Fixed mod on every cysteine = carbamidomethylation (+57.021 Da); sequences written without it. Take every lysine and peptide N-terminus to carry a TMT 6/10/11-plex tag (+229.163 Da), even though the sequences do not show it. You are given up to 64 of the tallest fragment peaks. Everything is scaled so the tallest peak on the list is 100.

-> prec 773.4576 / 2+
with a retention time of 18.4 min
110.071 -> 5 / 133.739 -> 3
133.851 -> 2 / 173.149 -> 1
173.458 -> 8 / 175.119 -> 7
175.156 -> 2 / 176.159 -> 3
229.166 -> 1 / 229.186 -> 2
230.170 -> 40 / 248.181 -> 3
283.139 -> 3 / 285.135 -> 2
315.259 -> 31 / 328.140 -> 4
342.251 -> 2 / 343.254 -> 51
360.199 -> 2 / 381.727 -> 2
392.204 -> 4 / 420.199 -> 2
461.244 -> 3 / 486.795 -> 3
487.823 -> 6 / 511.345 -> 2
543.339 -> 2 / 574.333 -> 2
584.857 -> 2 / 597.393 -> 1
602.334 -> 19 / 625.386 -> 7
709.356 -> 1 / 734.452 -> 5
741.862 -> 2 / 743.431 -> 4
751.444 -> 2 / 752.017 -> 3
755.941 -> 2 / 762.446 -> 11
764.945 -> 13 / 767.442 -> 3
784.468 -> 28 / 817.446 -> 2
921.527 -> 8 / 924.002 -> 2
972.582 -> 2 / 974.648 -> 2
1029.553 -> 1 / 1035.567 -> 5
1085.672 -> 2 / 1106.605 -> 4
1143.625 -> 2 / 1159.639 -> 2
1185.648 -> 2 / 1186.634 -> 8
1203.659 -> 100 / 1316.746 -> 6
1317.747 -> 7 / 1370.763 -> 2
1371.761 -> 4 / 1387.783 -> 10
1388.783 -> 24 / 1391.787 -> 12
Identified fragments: [(175.12, "y1 +R"), (360.20, "y3 +GQ"), (461.24, "y4 +T"), (574.33, "y5 +L"), (784.47, "y7 +PL"), (921.53, "y8 +H"), (1035.57, "y9 +N"), (1106.61, "y10 +A"), (1203.66, "y11 +P"), (602.33, "y11++"), (343.25, "b1 +L"), (511.35, "b3 +PA"), (625.39, "b4 +N"), (762.45, "b5 +H"), (972.58, "b7 +PL"), (486.80, "b7++"), (1085.67, "b8 +L"), (543.34, "b8++"), (767.44, "y7-NH3"), (1185.65, "y11-H2O"), (1186.63, "y11-NH3"), (584.86, "b9-H2O++"), (315.26, "a1"), (597.39, "a4"), (734.45, "a5"), (764.95, "precursor-NH3++"), (283.14, "int(PAN)"), (420.20, "int(PANH)"), (110.07, "imm(H)"), (230.17, "cleaved tag")]
Likeliest peptide: LPANHPLLTGQR, almost certain
Elemental formula: C66[13C]4H117N20[15N]O18; Calculated monoisotopic mass: 1544.8990 Da; Precursor error: +1.1 ppm; Share of listed intensity explained: 73%; Source protein: V-type proton ATPase catalytic subunit A (ATP6V1A, P38606); Residues: 221-232; Precursor neutral mass: 1544.901 Da

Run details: The sample was prepared from Homo sapiens. The study asks why semen from a short ejaculatory abstinence gives better sperm quality and IVF outcomes. Normal men gave a semen sample after 3–7 days of abstinence and a second one after 1–3 hours, and sperm proteomes and protein lysine modifications were compared between the two abstinence periods. Protease for the digest: trypsin. These are HCD spectra acquired on Orbitrap Fusion.